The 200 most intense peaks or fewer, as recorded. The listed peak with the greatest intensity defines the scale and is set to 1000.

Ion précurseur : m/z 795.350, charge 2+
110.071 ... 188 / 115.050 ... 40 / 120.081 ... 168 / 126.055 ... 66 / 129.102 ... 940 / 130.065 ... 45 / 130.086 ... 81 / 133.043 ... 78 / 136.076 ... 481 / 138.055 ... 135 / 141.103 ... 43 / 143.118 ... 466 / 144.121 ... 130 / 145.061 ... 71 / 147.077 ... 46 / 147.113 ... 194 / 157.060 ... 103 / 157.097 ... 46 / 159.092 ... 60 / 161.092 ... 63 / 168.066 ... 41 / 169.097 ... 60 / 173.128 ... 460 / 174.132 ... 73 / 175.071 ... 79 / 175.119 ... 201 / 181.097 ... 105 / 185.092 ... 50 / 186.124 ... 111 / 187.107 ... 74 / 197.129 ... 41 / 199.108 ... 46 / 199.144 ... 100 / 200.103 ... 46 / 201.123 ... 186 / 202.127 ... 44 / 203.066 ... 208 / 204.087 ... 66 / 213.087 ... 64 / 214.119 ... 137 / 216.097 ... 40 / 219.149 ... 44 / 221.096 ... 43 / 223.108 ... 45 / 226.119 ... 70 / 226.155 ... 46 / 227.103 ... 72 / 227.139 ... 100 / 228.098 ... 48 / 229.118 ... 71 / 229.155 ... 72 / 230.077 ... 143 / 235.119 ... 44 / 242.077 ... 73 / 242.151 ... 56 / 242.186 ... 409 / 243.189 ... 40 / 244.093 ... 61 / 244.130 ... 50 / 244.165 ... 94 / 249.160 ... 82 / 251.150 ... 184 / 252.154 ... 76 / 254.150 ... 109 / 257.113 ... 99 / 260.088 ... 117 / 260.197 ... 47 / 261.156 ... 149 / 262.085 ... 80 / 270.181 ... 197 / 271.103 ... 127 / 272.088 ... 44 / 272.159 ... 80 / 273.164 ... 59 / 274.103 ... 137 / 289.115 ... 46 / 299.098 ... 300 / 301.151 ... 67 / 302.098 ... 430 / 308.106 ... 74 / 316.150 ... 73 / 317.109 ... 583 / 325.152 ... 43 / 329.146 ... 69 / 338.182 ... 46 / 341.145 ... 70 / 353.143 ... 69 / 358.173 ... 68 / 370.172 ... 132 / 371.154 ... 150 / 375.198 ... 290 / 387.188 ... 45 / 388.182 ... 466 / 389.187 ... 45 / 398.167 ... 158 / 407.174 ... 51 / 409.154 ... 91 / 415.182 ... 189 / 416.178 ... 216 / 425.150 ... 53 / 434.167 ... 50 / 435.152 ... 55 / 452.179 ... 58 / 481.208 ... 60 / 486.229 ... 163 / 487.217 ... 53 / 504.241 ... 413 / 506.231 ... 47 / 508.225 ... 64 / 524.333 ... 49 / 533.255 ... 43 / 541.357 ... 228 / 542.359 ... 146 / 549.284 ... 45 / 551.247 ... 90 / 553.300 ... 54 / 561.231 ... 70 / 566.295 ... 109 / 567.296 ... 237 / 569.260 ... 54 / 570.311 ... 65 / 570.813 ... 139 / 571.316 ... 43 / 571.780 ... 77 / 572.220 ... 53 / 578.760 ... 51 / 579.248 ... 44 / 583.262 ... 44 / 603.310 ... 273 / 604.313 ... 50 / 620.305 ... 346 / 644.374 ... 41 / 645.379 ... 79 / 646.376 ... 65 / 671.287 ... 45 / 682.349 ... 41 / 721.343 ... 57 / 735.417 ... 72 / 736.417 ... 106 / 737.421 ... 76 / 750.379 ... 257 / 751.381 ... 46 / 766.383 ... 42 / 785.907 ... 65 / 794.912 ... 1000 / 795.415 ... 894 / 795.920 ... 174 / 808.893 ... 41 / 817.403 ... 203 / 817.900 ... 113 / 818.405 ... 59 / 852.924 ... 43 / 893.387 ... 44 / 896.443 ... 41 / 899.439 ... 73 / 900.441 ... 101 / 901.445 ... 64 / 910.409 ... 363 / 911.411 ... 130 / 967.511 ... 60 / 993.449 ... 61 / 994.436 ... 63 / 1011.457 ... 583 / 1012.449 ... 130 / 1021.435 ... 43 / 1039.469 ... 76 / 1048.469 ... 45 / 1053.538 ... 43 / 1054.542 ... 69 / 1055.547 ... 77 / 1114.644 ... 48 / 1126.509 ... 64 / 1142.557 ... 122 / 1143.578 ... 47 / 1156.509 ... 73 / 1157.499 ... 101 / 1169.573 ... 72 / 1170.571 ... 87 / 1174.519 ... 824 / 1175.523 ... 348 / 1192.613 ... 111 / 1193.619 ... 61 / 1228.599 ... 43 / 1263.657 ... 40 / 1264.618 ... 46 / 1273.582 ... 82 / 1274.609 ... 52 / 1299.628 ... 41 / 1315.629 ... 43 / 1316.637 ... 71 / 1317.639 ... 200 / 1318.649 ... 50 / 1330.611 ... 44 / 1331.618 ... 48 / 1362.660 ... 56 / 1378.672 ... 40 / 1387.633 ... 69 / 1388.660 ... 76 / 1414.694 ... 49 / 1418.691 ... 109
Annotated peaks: 147.113 = y1; 261.156 = y2; 375.198 = y3; 504.241 = y4; 603.310 = y5; 750.379 = y6; 910.409 = y7; 1011.457 = y8; 506.231 = y8^2; 1174.519 = y9; 1273.582 = y10; 1330.611 = y11; 1387.633 = y12; 203.066 = b2; 260.088 = b3; 317.109 = b4; 416.178 = b5; 129.102 = y1-18; 130.086 = y1-17; 244.130 = y2-17; 358.173 = y3-17; 486.229 = y4-18; 487.217 = y4-17; 893.387 = y7-17; 993.449 = y8-18; 994.436 = y8-17; 1156.509 = y9-18; 1157.499 = y9-17; 578.760 = y9-18^2; 242.077 = b3-18; 299.098 = b4-18; 398.167 = b5-18; 561.231 = b6-18; 175.071 = a2; 289.115 = a4; 388.182 = a5; 214.119 = int GGV; 230.077 = int DGG; 329.146 = int DGGV; 407.174 = int C[Carbamidomethyl]FV; 409.154 = int TC[Carbamidomethyl]F; 425.150 = int YTC[Carbamidomethyl]; 508.225 = int TC[Carbamidomethyl]FV; 572.220 = int YTC[Carbamidomethyl]F; 120.081 = F immonium; 133.043 = C(cam) immonium; 136.076 = Y immonium; 389.187 = a5 13C; 604.313 = y5 13C; 751.381 = y6 13C; 911.411 = y7 13C; 1175.523 = y9 13C; 1331.618 = y11 13C
Candidate peptides:
  SDGGVYTC[Carbamidomethyl]FVENNK: very high
PTMs: carbamidomethylation on C8 | Formula: C67H100N18O25S | Backbone bonds with an ion: 12 of 13 | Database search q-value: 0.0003 | From protein: Contactin-1 (CNTN1, Q28106) | Position in protein: 477-490 | Observed mass: 1588.685 Da

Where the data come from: The sample under study is from Bos taurus. Conditions of this sample: material: rod outer segment membranes. The protease used was trypsin. Tandem mass spectra were obtained on Orbitrap Exploris 480 by means of HCD fragmentation.